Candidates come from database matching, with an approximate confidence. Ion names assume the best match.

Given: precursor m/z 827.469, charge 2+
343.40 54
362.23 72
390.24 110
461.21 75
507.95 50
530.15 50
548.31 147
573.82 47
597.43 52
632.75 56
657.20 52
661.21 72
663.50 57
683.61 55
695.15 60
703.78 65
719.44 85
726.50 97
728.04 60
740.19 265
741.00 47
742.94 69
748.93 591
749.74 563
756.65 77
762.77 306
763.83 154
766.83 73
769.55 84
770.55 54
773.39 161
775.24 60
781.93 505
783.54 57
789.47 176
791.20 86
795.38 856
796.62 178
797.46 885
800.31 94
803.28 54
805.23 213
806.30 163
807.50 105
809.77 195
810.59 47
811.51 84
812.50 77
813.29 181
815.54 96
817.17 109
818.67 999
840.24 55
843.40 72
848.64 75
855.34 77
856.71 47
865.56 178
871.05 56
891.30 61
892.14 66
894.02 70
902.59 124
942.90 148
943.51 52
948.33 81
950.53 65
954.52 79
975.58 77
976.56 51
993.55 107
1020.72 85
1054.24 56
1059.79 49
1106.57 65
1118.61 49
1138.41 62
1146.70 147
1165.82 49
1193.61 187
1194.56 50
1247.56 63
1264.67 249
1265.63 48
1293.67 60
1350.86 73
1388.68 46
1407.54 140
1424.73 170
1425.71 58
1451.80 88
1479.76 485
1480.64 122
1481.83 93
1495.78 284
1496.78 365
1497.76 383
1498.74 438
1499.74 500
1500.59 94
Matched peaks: y5 = 865.56, y6 +Q = 993.55, y7 +L = 1106.57, y8 +S = 1193.61, y8++ = 597.43, y9 +A = 1264.67, b1 +(tmt)-C(cam) = 390.24, b2 +A = 461.21, b3 +S = 548.31, b4 +L = 661.21, b5 +Q = 789.47, b6 +K(tmt) = 1146.70, b7 +F = 1293.67, b8 +G = 1350.86, b9 +E = 1479.76, y6-H2O = 975.58, y9-NH3 = 1247.56, b3-H2O = 530.15, a1 = 362.23, a6 = 1118.61, a9 = 1451.80, precursor-H2O++ = 818.67, y8 iso1 = 1194.56, y9 iso1 = 1265.63, b9 iso1 = 1480.64
Best hit: (tmt)-C(cam)ASLQK(tmt)FGER, 50%; (tmt)-C(cam)ASIQK(tmt)FGER, 50%

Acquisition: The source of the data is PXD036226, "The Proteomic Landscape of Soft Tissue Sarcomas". organism=Homo sapiens. Conditions of this sample: material: formalin-fixed paraffin-embedded tumour tissue; clinical group: soft tissue sarcoma; mixed: 10 sarcoma patient samples plus pooled reference; fraction: high-pH fraction 04. Cleavage enzyme: trypsin. Mass spectrometer: Orbitrap Fusion Lumos. Fragmentation method: CID. Fragment m/z values are accurate only to about 0.5.